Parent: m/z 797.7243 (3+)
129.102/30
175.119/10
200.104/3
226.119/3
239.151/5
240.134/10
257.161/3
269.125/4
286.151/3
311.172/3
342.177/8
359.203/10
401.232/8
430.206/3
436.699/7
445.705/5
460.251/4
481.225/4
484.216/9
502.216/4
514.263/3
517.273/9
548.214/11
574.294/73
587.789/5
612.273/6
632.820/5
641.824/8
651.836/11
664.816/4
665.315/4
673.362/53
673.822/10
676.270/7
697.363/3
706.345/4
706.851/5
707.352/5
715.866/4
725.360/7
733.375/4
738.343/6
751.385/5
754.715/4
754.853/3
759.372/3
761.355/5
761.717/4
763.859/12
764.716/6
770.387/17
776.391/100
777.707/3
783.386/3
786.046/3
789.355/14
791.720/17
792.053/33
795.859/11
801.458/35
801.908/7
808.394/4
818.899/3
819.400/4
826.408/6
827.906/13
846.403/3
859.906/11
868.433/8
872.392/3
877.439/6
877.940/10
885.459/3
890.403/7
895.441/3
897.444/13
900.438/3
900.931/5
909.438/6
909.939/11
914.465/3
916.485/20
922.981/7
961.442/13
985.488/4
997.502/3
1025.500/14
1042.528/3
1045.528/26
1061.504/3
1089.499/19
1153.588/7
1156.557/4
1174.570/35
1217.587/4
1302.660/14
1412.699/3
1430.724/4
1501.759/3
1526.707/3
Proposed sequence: ERM[Oxidation]DQITAQKEEDKVGGTPSR
ID confidence: 0.99
Lower-ranked matches: none found
Modified residues: oxidation on M3; Formula: C96H163N31O38S; Calculated mass: 2390.1496 Da; Intensity explained: 77%; Organism: Homo sapiens; Observed mass: 2390.151 Da
Annotated peaks: 175.12 y1; 200.10 int AQ; 257.16 int QK; 269.13 b2-NH3; 286.15 b2; 342.18 y3-NH3; 359.20 y3; 401.23 y8++; 436.70 b7-H2O++; 445.71 b7++; 460.25 y4; 481.23 b8++; 484.22 b4-CH4SO; 502.22 int KEED; 514.26 y10-H2O++; 517.27 y5; 548.21 b4; 574.29 y6; 587.79 y11++; 612.27 b5-CH4SO; 651.84 y12++; 664.82 b11-H2O++; 665.32 b11-NH3++; 673.36 y7; 673.82 b11++; 676.27 b5; 707.35 y13-NH3++; 715.87 y13++; 725.36 b6-CH4SO; 738.34 b12++; 751.39 y14++; 754.72 y20+++; 776.39 precursor-CH4SO+++; 789.36 b6; 791.72 precursor-H2O+++; 792.05 precursor-NH3+++; 795.86 b13++; 801.46 y8; 801.91 y15++; 826.41 b7-CH4SO; 859.91 b14++; 872.39 b7-H2O; 890.40 b7; 897.44 b8-CH4SO; 900.44 b15-H2O++; 900.93 b15-NH3++; 909.44 b15++; 909.94 b15++ iso1; 916.49 y9; 961.44 b8; 1025.50 b9-CH4SO; 1045.53 y10; 1061.50 a9; 1089.50 b9; 1156.56 y11-H2O; 1174.57 y11; 1217.59 b10; 1302.66 y12; 1430.72 y13; 1501.76 y14; 1526.71 b13-CH4SO

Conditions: Source species: Homo sapiens. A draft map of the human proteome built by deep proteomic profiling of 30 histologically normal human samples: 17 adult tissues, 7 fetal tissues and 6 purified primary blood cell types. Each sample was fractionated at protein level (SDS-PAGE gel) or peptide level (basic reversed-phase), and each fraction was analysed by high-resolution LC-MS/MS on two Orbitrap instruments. Sample details: clinical group: histologically normal; time: adult; material: prostate; extract: SDS-PAGE gel protein fractionation; method: gel fractionation, LTQ Orbitrap Elite; fraction: 10. Enzyme used for proteolysis: trypsin. The peptide ions were fragmented by HCD.